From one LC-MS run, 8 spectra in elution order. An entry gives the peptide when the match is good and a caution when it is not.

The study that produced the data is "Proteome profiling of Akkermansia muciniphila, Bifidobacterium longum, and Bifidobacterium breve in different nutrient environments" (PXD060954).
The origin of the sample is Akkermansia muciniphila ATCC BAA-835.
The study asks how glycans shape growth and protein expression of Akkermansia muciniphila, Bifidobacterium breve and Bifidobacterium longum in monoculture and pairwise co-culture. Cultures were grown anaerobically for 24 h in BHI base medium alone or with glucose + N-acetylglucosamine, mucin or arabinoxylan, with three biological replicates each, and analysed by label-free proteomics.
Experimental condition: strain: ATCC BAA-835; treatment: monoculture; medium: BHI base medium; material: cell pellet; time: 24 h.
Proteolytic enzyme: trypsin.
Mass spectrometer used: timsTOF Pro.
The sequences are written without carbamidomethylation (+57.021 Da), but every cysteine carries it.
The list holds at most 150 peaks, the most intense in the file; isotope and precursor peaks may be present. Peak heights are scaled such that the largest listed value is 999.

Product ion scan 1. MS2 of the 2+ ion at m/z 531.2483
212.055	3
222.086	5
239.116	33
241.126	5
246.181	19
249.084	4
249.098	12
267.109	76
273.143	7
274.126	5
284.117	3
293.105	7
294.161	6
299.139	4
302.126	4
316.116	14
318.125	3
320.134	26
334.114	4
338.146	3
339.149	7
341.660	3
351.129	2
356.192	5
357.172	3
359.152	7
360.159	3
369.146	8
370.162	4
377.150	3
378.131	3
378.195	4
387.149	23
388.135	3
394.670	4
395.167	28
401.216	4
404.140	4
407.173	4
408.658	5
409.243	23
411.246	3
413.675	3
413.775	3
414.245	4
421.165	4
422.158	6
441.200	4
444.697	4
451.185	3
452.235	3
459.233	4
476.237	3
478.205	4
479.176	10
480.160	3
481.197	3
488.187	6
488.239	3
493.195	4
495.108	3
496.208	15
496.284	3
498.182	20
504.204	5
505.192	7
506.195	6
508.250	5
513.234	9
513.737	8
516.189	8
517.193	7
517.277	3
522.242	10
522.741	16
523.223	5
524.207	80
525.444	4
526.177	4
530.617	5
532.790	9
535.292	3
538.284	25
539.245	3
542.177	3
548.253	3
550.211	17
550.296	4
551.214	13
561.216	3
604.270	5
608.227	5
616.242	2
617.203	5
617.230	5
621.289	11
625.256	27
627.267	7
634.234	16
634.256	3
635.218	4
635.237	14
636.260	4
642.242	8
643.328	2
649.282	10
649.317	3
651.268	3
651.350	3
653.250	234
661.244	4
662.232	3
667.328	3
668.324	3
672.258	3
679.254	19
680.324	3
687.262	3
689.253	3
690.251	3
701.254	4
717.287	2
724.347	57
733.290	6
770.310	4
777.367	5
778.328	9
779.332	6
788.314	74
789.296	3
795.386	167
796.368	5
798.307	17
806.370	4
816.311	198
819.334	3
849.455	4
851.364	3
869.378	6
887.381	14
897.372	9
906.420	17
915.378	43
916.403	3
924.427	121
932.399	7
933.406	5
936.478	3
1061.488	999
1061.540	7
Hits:
#1 HEAGEEYVK - 99%
Calculated monoisotopic mass: 1060.4825 Da | Order not fixed by the main ion series: none
Fragment matches:
239.116 a2
246.181 y2
249.098 b2-H2O
267.109 b2
318.125 b6-H2O++
320.134 b3-H2O
338.146 b3
387.149 int(EAGE)
395.167 b4
408.658 b7++
409.243 y3
479.176 int(GEEY)
522.242 precursor-H2O++
524.207 b5
538.284 y4
625.256 a6
649.317 y5-H2O
653.250 b6
667.328 y5
724.347 y6
777.367 y7-H2O
788.314 a7
795.386 y7
798.307 b7-H2O
816.311 b7
887.381 a8
897.372 b8-H2O
906.420 y8-H2O
915.378 b8
924.427 y8
1061.488 precursor

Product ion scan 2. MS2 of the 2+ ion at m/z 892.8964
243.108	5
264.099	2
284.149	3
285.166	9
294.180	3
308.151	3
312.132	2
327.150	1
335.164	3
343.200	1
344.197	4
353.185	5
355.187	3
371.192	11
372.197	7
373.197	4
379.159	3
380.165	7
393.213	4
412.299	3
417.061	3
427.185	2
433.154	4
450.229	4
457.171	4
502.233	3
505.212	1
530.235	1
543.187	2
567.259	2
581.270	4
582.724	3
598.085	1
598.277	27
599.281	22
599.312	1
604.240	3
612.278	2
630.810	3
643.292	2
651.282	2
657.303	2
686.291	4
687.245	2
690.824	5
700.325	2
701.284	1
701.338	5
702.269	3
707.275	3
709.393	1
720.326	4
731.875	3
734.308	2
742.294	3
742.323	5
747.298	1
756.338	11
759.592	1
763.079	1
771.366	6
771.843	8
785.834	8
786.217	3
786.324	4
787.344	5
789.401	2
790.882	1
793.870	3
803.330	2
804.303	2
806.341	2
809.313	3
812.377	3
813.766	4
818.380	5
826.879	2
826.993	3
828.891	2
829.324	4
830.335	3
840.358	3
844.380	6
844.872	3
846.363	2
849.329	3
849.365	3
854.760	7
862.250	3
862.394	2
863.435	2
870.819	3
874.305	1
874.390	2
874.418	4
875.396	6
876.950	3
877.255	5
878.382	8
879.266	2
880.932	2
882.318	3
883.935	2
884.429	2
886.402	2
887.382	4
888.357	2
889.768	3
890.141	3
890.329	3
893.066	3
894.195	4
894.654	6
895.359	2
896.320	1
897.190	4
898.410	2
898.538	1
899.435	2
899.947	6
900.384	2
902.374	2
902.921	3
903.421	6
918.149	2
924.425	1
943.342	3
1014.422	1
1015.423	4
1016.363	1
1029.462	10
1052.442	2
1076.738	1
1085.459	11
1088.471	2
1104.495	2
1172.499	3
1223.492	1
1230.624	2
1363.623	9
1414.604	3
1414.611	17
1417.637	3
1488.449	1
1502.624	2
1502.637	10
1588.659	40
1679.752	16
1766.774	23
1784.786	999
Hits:
#1 PVSSPMTAEEGTAFHHS - 90%
Calculated monoisotopic mass: 1783.7835 Da | Order not fixed by the main ion series: P5-T7, G11-T12, A13-F14
Fragment matches:
243.108 y2
343.200 a4
353.185 b4-H2O
371.192 b4
380.165 y3
450.229 b5-H2O
581.270 b6-H2O
598.277 y5
700.325 b7
742.323 y14-H2O++
756.338 y7
771.366 b8
771.843 b15++
785.834 y15-H2O++
844.380 y16++
1014.422 y9
1029.462 b10
1085.459 y10
1414.611 y13
1588.659 y15
1679.752 b16
1784.786 precursor

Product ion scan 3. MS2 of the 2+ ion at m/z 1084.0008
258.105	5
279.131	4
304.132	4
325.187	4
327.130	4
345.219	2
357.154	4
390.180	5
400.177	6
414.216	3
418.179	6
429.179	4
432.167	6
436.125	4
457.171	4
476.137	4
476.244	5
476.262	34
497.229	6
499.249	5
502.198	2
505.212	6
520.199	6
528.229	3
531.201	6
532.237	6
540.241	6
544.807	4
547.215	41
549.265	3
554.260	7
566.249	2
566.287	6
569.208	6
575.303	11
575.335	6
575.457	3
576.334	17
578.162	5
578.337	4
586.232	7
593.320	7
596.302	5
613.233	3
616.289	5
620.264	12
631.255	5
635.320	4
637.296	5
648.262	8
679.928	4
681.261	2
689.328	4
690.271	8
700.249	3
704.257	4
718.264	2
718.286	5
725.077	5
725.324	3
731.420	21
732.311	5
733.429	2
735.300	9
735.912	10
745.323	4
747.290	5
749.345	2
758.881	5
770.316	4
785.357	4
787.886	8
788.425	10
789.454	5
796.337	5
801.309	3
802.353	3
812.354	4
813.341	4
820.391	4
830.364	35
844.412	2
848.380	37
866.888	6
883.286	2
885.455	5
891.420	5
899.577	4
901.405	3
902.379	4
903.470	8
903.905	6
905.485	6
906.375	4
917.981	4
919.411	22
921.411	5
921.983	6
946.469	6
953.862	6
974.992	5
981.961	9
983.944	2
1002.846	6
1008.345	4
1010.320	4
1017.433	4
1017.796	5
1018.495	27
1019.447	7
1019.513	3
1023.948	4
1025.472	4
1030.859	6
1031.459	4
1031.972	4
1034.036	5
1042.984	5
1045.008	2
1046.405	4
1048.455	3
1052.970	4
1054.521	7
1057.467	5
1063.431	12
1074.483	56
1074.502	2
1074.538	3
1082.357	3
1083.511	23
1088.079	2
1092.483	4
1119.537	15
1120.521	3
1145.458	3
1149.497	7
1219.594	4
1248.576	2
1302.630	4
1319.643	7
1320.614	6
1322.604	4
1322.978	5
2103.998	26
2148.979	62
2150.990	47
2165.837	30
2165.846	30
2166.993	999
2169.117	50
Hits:
#1 GM(+15.99)VNETSIAETDN(+0.98)GGVVMVAR - 85%
Calculated monoisotopic mass: 2165.9933 Da | Order not fixed by the main ion series: G1-M2, N13-G14, G15-V16, V19-R21
Fragment matches:
304.132 b3
345.219 y3
390.180 a4
418.179 b4
476.262 y4
547.215 b5
575.335 y5
616.289 y12-NH3++
620.264 a6
648.262 b6
718.264 b7-NH3
731.420 y7
735.300 b7
830.364 b8-H2O
848.380 b8
866.888 y17-NH3++
891.420 a9
901.405 b9-H2O
902.379 b9-NH3
903.470 y9
919.411 b9
981.961 y19++
1018.495 y10
1048.455 b10
1119.537 y11
1149.497 b11
1248.576 y12
2166.993 precursor

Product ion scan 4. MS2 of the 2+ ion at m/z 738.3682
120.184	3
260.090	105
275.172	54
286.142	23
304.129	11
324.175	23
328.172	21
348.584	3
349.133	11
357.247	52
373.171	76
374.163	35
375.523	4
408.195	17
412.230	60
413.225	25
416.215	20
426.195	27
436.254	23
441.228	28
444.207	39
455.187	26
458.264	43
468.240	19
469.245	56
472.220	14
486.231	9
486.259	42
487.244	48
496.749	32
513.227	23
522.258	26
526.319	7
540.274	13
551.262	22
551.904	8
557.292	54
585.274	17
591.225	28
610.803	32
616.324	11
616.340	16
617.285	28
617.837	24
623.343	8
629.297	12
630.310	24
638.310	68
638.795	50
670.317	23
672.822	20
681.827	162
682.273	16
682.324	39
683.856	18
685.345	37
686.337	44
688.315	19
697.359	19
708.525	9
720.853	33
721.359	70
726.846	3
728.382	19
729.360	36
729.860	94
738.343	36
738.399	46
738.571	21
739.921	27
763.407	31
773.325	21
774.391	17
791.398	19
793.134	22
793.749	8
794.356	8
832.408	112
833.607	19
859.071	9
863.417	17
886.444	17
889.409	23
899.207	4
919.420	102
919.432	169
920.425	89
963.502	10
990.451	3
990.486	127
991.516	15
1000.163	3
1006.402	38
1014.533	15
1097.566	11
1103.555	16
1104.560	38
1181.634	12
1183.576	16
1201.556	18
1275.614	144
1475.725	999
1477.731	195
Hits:
#1 LSGDLASFCLHGAK - 99%
Calculated monoisotopic mass: 1474.7238 Da | Order not fixed by the main ion series: G3-D4, C9-L10, G12-K14
Fragment matches:
260.090 int(SGD)
275.172 y3
286.142 int(GDL)
373.171 b4
408.195 y7-NH3++
412.230 y4
458.264 a5
468.240 b5-H2O
486.259 b5
557.292 b6
629.297 y12-H2O++
638.310 y12++
672.822 y13-H2O++
681.827 y13++
682.324 y13++ M+1
685.345 y6
729.360 precursor-H2O++
729.860 precursor-NH3++
791.398 b8
832.408 y7
919.432 y8
990.486 y9
1103.555 y10
1201.556 b11
1275.614 y12
1475.725 precursor

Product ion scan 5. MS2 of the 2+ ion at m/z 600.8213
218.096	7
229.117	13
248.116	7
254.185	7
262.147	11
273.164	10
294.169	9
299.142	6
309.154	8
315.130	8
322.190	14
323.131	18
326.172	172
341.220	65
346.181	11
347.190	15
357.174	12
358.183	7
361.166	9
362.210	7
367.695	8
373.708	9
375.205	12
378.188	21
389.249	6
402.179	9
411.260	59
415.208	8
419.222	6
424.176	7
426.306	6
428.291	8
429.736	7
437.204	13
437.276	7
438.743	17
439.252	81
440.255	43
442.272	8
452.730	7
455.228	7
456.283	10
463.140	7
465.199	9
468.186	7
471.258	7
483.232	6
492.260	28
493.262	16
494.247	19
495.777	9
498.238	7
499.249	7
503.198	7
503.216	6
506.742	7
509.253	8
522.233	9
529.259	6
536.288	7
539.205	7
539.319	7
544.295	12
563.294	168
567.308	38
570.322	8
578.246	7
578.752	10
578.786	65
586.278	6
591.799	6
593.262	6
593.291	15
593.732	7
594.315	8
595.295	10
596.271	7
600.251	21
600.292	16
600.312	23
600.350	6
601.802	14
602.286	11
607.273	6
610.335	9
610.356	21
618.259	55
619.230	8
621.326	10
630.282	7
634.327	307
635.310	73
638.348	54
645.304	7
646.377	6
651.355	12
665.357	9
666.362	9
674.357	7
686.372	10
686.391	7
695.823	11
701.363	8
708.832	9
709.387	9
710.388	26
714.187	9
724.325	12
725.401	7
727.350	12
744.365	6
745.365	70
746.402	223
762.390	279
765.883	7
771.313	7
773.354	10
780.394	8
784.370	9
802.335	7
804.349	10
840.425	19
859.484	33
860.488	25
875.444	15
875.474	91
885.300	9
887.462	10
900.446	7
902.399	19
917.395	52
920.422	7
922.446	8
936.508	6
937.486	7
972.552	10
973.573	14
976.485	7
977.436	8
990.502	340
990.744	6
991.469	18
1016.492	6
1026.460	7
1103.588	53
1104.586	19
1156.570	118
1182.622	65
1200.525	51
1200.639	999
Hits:
#1 PIDIQAAMVSR - 99%
Calculated monoisotopic mass: 1199.6332 Da | Order not fixed by the main ion series: S10-R11
Fragment matches:
229.117 int(ID)
262.147 y2
309.154 y6-NH3++
326.172 b3
357.174 int(DIQ)
402.179 int(QAAM)
411.260 a4
439.252 b4
440.255 b4 M+1
492.260 y4
493.262 y4 M+1
539.319 a5
563.294 y5
567.308 b5
610.356 a6
621.326 b6-NH3
634.327 y6
638.348 b6
709.387 b7
745.365 y7-NH3
762.390 y7
840.425 b8
875.474 y8
990.502 y9
1103.588 y10
1104.586 y10 M+1
1200.639 precursor

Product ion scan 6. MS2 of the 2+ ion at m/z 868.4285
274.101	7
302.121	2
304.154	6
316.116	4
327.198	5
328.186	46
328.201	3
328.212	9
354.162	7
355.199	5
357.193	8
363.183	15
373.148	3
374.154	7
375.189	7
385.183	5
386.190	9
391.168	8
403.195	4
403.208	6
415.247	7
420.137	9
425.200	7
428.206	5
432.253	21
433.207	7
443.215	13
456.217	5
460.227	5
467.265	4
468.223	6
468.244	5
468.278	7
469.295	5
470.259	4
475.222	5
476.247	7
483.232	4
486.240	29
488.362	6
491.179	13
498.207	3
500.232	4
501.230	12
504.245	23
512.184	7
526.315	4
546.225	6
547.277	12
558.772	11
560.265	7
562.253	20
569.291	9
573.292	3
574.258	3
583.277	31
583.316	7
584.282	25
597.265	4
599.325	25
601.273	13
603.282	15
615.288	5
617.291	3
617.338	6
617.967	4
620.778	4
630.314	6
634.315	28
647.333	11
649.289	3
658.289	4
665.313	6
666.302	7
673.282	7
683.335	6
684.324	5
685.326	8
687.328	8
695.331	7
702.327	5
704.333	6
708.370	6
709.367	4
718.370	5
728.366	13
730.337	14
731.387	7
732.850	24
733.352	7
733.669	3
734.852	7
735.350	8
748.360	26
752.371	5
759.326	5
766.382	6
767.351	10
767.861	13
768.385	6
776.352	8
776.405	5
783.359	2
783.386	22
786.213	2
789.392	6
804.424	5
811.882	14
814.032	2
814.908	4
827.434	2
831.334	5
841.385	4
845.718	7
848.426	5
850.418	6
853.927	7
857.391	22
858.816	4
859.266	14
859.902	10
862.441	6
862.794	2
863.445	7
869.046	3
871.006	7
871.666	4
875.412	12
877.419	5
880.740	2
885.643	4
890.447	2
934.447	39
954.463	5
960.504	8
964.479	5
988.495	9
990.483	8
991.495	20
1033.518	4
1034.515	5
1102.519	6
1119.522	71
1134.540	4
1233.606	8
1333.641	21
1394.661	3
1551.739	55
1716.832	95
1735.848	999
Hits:
#1 IASMTIEEINSDREK - 99%
Calculated monoisotopic mass: 1734.8458 Da | Order not fixed by the main ion series: R13-K15
Fragment matches:
385.183 b4-H2O
403.195 b4
432.253 y3
433.207 int(SMTI)
475.222 int(MTIE)
476.247 a5
486.240 b5-H2O
504.245 b5
547.277 y4
560.265 y9++
599.325 b6-H2O
617.291 y5-NH3
617.338 b6
634.315 y5
728.366 b7-H2O
730.337 y6-H2O
732.850 y12++
733.352 y12++ M+1
748.360 y6
767.351 y13-H2O++
767.861 y13-NH3++
811.882 y14++
857.391 b8-H2O
859.902 precursor-NH3++
875.412 b8
960.504 a9
988.495 b9
990.483 y8
1119.522 y9
1333.641 y11
1551.739 y13
1735.848 precursor

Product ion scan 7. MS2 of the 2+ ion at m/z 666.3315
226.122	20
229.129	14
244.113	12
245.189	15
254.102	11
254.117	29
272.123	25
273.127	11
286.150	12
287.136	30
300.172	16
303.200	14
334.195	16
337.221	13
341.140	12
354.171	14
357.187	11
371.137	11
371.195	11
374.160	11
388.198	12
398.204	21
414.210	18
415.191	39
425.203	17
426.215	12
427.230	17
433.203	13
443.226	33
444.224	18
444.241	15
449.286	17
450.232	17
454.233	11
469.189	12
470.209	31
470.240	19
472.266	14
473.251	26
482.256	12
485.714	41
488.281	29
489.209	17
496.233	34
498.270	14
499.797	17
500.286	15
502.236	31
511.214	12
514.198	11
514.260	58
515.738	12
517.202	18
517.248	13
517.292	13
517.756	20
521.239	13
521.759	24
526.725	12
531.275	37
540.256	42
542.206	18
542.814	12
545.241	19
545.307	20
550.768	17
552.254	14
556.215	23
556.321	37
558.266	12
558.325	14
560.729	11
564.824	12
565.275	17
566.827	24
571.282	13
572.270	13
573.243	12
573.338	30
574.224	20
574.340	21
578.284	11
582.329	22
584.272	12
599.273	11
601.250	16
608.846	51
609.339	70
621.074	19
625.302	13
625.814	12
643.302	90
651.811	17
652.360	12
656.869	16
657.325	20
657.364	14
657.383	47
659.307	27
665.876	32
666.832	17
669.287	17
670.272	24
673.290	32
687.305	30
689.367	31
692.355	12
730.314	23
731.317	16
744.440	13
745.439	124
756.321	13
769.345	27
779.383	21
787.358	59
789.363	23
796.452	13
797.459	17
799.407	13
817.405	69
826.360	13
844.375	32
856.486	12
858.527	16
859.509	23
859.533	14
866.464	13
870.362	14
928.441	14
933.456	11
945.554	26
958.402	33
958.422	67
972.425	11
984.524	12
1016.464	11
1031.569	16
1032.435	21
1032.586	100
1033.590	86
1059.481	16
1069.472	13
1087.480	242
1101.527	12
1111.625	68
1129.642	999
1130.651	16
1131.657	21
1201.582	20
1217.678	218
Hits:
#1 AASQGVEGSGWGIL - 75%
Fragment matches:
245.189 y2
341.140 b4-NH3
415.191 b5
488.281 y4
514.260 b6
545.307 y5
625.302 b7-H2O
643.302 b7
657.325 precursor-H2O++
689.367 y7
769.345 b9-H2O
787.358 b9
826.360 b10-H2O
844.375 b10
1059.481 a12
1069.472 b12-H2O
1087.480 b12

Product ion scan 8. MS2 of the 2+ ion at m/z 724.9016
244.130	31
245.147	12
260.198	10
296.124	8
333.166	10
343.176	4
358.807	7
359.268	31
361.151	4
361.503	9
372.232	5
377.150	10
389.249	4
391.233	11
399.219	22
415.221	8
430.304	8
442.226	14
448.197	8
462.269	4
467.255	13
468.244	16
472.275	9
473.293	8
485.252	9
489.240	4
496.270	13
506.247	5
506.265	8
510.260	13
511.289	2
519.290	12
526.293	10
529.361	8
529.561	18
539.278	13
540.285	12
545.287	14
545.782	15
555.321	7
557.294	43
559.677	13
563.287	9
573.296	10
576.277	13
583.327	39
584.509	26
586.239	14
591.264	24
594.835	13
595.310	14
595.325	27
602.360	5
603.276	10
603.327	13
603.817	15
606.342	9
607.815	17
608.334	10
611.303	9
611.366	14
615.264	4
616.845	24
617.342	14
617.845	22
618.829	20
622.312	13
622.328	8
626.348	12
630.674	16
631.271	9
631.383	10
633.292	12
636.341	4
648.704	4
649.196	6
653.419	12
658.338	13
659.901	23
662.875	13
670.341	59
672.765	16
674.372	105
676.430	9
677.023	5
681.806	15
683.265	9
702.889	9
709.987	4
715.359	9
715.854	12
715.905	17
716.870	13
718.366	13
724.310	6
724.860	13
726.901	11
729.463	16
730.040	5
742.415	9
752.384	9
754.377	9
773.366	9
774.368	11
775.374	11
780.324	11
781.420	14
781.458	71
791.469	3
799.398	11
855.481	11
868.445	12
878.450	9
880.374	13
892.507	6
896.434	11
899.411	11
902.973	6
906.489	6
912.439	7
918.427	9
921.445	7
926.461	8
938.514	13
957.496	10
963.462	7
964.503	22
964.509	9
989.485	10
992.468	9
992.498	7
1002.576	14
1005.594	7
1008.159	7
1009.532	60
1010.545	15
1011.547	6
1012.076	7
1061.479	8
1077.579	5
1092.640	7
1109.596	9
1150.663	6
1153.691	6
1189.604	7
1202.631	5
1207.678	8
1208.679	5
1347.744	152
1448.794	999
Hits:
#1 TPTGSLTDFVAVLK - 40%
Fragment matches:
260.198 y2
359.268 y3
430.304 y4
529.361 y5
539.278 b6-H2O
557.294 b6
616.845 y12-H2O++
617.342 y12-H2O++ M+1
658.338 b7
674.372 y13++
676.430 y6
715.905 precursor-H2O++
773.366 b8
791.469 y7
892.507 y8
1005.594 y9
1092.640 y10
1189.604 b12
1347.744 y13
1448.794 precursor